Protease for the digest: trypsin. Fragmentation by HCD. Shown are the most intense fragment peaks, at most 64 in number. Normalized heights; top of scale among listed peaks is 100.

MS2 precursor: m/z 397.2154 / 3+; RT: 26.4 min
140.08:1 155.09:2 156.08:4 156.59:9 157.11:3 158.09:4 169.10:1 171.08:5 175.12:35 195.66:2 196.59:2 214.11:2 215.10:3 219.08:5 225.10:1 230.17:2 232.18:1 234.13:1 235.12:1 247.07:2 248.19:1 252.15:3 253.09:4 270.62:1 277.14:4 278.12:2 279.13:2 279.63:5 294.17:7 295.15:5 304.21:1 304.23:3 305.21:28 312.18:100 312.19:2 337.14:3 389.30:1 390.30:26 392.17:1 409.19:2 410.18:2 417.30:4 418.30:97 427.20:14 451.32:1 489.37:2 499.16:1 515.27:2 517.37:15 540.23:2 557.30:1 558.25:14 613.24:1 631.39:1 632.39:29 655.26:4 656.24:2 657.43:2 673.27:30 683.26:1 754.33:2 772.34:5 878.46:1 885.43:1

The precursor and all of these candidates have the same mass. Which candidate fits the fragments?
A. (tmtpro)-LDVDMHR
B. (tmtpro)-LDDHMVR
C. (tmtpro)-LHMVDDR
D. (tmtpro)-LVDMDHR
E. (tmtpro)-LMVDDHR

Pick D, (tmtpro)-LVDMDHR. Matching b and y ions: 9 for A, 3 for B, 3 for C, 14 for D and 8 for E.

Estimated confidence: almost certain
Identified fragments:
312.18  y2
418.30  b1
175.12  y1
673.27  y5
632.39  b3
305.21  cleaved tag
390.30  a1
517.37  b2
427.20  y3
558.25  y4
156.59  y2++
294.17  y2-H2O
772.34  y6
295.15  y2-NH3
219.08  int DM-CO
279.63  y4++
655.26  y5-H2O
158.09  y1-NH3
253.09  int DH
215.10  int VD
157.11  y1-H2O
337.14  y5++
656.24  y5-NH3
489.37  a2
214.11  y3++
540.23  y4-H2O
410.18  y3-NH3
754.33  y6-H2O
409.19  y3-H2O
247.07  int DM
270.62  y4-H2O++
878.46  b5
499.16  int DMDH
225.10  int DH-CO